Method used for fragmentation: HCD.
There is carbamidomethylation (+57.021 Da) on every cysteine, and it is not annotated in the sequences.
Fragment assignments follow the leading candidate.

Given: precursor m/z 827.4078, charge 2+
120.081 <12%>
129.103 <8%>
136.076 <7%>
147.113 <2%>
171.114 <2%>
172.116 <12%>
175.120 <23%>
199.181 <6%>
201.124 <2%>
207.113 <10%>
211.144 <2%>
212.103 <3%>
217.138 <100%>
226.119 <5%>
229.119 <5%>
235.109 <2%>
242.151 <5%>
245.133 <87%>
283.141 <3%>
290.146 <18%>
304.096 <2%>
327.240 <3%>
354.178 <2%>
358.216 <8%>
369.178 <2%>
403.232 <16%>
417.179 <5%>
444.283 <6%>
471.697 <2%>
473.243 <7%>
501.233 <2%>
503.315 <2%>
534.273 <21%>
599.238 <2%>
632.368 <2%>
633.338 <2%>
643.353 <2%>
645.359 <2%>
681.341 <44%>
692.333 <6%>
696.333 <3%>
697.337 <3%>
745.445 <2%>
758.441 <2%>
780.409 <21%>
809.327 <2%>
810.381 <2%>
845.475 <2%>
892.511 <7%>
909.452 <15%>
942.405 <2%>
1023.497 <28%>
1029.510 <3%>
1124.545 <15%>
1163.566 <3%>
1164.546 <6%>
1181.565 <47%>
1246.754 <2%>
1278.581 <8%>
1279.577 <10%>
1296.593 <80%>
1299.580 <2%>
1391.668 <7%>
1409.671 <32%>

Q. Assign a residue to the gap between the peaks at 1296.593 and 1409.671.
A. The difference is 113.078, which corresponds to leucine or isoleucine (L/I), residue mass 113.084.

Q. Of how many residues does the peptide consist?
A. Peptide length = 14 residues.

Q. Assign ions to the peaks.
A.
y1 +R: 175.120
y2 +D: 290.146
y3 +I: 403.232
y4 +M: 534.273
y5 +F: 681.341
y6 +V: 780.409
y7 +E: 909.452
y8 +N: 1023.497
y9 +T: 1124.545
y10 +G: 1181.565
y11 +D: 1296.593
y12 +I: 1409.671
b2 +ML: 245.133
b3 +I: 358.216
b4 +D: 473.243
y10-NH3: 1164.546
y11-H2O: 1278.581
y11-NH3: 1279.577
y12-H2O: 1391.668
y12-H2O^2: 696.333
a2: 217.138
int(ID-CO): 201.124
int(ID): 229.119
F immonium: 120.081

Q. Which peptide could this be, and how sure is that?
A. MLIDGTNEVFMIDR (0.99)